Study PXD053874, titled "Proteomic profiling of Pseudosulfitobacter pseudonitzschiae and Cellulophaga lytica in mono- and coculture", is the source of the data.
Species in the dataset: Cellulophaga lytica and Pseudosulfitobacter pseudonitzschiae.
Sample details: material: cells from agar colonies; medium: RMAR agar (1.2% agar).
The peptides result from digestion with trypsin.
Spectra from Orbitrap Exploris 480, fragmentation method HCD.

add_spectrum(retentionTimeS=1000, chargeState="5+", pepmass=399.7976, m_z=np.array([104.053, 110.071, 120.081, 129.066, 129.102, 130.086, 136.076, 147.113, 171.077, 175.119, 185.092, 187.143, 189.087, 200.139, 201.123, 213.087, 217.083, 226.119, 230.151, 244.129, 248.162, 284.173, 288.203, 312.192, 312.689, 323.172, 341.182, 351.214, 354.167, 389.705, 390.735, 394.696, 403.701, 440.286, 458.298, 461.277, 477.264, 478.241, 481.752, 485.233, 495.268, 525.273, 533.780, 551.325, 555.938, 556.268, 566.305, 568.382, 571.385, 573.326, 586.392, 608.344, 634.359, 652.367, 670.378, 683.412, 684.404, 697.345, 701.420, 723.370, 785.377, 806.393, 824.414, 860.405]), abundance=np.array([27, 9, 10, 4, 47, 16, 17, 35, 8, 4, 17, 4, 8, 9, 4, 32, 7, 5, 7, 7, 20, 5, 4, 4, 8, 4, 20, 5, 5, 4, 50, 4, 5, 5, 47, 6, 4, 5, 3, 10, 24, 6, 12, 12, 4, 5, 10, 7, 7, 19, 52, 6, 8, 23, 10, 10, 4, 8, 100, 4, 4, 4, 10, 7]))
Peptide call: LTDPSFHHTVYMAPNHK (prob. 90%)
Error: +2.4 ppm
Intensity explained: 27%
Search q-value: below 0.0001
Protein match: Dipeptidyl-peptidase IV (Celly_3275, F0RF75)
Position in protein: 384-400
Organism: Cellulophaga lytica
Order not shown by the fragments: L1-D3, P4-V10, P14-N15
Fragment assignments: 147.113 -> y1 | 284.173 -> y2 | 495.268 -> y4 | 566.305 -> y5 | 697.345 -> y6 | 860.405 -> y7 | 555.938 -> y14+++ | 129.102 -> y1-H2O | 130.086 -> y1-NH3 | 478.241 -> y4-NH3 | 187.143 -> a2 | 104.053 -> immonium M | 110.071 -> immonium H | 120.081 -> immonium F | 136.076 -> immonium Y | 556.268 -> y14+++ 13C